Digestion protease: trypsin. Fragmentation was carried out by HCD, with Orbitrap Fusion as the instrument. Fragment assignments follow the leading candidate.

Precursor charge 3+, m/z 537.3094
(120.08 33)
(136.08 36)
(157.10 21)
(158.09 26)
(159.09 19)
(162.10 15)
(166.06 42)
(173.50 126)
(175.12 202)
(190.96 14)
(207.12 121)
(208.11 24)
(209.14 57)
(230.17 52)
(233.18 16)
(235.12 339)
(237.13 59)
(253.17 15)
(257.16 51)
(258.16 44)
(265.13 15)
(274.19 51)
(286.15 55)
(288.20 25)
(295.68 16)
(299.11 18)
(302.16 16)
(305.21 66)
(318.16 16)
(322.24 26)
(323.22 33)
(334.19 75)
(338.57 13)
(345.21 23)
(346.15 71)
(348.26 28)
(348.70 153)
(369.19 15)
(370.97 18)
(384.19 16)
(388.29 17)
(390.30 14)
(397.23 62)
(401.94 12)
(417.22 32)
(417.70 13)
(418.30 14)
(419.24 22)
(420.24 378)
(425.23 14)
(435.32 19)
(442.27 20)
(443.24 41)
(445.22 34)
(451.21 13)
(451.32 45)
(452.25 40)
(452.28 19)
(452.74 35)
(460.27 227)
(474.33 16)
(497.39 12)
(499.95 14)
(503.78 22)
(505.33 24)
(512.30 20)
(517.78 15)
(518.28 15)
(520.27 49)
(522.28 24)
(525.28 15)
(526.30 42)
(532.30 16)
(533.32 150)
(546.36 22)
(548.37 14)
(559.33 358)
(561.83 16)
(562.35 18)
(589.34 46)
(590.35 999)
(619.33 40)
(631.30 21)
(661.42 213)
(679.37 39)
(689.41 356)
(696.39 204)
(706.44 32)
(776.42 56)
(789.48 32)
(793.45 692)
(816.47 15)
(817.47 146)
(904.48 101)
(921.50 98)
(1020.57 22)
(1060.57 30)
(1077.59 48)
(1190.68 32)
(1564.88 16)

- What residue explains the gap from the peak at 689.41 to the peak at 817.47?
  The two peaks differ by 128.06; this matches glutamine (Q), residue mass 128.06.

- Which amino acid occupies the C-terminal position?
  R = arginine.

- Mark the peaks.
  y1 +R: 175.12
y2 +V: 274.19
y3 +W: 460.27
y4 +V: 559.33
y5 +H: 696.39
y5++: 348.70
y6 +P: 793.45
y6++: 397.23
y7 +Q: 921.50
y8 +V: 1020.57
y9 +G: 1077.59
y10 +I: 1190.68
b1 +(+304.21)-D: 420.24
b2 +I: 533.32
b3 +G: 590.35
b4 +V: 689.41
b5 +Q: 817.47
b7++ +PH: 526.30
y1-NH3: 158.09
y2-NH3: 257.16
y3-NH3: 443.24
y5-NH3: 679.37
y6-NH3: 776.42
y7-NH3: 904.48
y7-NH3++: 452.74
y9-NH3: 1060.57
b7-NH3++: 517.78
a2: 505.33
a3: 562.35
a4: 661.42
a5: 789.48
int. GV: 157.10
int. PH-CO: 207.12
int. HV-CO: 209.14
int. PH: 235.12
int. HV: 237.13
int. VW-CO: 258.16
int. VW: 286.15
int. PHV: 334.19
int. PHVW: 520.27
int. HVWV: 522.28
int. PHVWV: 619.33
immonium W: 159.09
intact tag: 305.21
b7-NH3++ iso1: 518.28

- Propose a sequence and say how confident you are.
  (+304.21)-DIGVQPHVWVR - 99%

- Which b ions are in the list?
  b1, b2, b3, b4, b5 and b7.

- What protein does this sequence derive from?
  Diacylglycerol kinase alpha (Dgka, P51556), residues 262 to 272 (other genes whose proteins hold it: 1).

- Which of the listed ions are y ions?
  y1, y2, y3, y4, y5, y6, y7, y8, y9 and y10.